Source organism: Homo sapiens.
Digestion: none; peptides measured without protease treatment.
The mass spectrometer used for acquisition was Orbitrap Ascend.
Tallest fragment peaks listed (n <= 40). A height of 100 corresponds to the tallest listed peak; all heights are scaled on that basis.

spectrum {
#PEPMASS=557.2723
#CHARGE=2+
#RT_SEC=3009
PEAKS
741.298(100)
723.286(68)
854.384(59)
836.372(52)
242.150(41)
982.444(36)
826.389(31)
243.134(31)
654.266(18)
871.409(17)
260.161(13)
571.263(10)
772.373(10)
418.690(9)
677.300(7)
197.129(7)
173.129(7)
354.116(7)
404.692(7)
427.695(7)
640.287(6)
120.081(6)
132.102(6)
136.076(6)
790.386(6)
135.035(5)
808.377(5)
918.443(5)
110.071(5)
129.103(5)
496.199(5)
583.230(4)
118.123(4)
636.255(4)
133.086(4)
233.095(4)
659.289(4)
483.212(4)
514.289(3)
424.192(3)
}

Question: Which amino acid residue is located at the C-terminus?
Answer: L/I = leucine or isoleucine.

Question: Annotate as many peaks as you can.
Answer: 110.07 Imm-H, 132.10 y1, 242.15 y2-H2O, 243.13 y2-NH3, 260.16 y2, 418.69 b8-H2O^2+, 427.70 b8^2+, 483.21 b9-NH3^2+, 496.20 b4, 514.29 y5-NH3, 583.23 b5, 636.26 b6-H2O, 654.27 b6, 677.30 b7-CH4SO, 723.29 b7-H2O, 741.30 b7, 790.39 b8-CH4SO, 826.39 a8, 836.37 b8-H2O, 854.38 b8, 918.44 b9-CH4SO, 982.44 b9

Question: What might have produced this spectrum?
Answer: M[+15.9949]PNHSASIQL, 99%

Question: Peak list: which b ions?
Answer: b4, b5, b6, b7, b8 and b9.

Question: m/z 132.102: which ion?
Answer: The ion y1 gives the peak at m/z 132.102; it corresponds to the last residue (L), charge 1+.

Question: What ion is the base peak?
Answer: What appears at m/z 741.298 is b7, namely the first 7 residues (MPNHSAS), charge 1+.